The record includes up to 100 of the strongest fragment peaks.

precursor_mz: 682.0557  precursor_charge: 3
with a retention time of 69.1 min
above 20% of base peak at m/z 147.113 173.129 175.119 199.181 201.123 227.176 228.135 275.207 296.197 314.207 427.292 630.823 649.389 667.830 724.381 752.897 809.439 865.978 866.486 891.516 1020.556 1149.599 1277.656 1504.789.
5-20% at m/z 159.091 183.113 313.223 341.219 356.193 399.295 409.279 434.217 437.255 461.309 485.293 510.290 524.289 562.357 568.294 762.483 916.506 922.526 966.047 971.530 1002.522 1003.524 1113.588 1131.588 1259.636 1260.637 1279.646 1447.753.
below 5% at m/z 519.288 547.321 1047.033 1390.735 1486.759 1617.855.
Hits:
1) LSLLIGGLQEEELSTSVKK (99%)
Mods: none; Elemental formula: C90H158N22O31; Error: -0.5 ppm; Share of listed intensity explained: 87%; Backbone bonds with an ion: 17 of 18; Protein match: Kinesin-like protein KIF20A (Kif20a, P97329); Protein positions: 224-242; Organism: Mus musculus; Precursor neutral mass: 2043.145 Da; Order taken from the database: S16-V17
Fragment ions: 147.11 y1 | 173.13 a2 | 183.11 b2-H2O | 199.18 int LL-CO | 201.12 b2 | 227.18 int LL | 228.14 int IGG | 275.21 y2 | 296.20 b3-H2O | 314.21 b3 | 341.22 int LIGG | 356.19 int GGLQ | 399.30 a4 | 409.28 b4-H2O | 427.29 b4 | 437.26 y8-H2O++ | 461.31 y4 | 562.36 y5 | 630.82 y11-NH3++ | 649.39 y6 | 724.38 y13++ | 752.90 y14++ | 762.48 y7 | 809.44 y15++ | 865.98 y16++ | 866.49 y16++ 13C | 891.52 y8 | 922.53 y17++ | 966.05 y18++ | 1003.52 y9-NH3 | 1020.56 y9 | 1131.59 y10-H2O | 1149.60 y10 | 1259.64 y11-H2O | 1260.64 y11-NH3 | 1277.66 y11 | 1390.74 y12 | 1447.75 y13 | 1486.76 y14-H2O | 1504.79 y14 | 1617.86 y15

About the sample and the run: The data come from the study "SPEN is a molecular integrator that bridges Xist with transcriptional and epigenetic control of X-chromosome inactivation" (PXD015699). Sample organism: Mus musculus. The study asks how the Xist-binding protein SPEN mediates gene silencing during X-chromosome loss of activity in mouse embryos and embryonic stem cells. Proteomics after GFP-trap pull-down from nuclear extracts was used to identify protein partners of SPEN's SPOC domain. Recorded for this sample: material: nuclear extract; extract: GFP-trap immunoprecipitate. The protease here was trypsin. Spectra from Q Exactive HF-X, fragmentation method HCD.